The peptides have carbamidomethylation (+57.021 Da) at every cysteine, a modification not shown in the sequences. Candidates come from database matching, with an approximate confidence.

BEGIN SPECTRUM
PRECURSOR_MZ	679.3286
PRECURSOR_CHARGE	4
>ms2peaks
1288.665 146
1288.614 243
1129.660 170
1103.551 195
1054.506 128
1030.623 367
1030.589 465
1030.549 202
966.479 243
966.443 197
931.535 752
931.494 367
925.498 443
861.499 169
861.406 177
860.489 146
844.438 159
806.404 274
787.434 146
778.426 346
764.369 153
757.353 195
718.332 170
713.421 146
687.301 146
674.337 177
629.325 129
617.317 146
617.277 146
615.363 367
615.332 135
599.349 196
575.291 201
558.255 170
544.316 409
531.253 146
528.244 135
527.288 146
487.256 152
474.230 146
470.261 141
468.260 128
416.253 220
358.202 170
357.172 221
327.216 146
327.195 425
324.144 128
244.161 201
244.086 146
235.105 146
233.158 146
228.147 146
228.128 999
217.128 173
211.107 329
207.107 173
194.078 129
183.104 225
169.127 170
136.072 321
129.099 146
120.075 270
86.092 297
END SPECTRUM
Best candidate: YAGEPVPFIEPPESFEFYAQQLR
Certainty: 0.90
Molecular formula: C129H180N28O37
Calculated monoisotopic mass: 2713.3064 Da
Mass error: -7.8 ppm
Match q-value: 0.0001
Protein match: Leucine-rich PPR motif-containing protein, mitochondrial (LRPPRC, P42704)
Residues: 1365-1387
Species: Homo sapiens
Neutral mass: 2713.285 Da
Fragment ions: 235.105 b2; 416.253 y3; 487.256 internal PFIE; 527.288 y4-NH3; 544.316 y4; 558.255 internal PPESF; 615.363 y5; 687.301 internal PPESFE; 778.426 y6; 806.404 y13++; 861.406 b8; 925.498 y7; 1103.551 b10; 1288.614 y10

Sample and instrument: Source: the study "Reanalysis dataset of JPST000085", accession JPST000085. The sample was sourced from Homo sapiens. Conditions of this sample: strain: 585A1 induced pluripotent stem cell line; material: cells. Proteins were proteolysed with trypsin. Mass spectrometer used: TripleTOF 5600.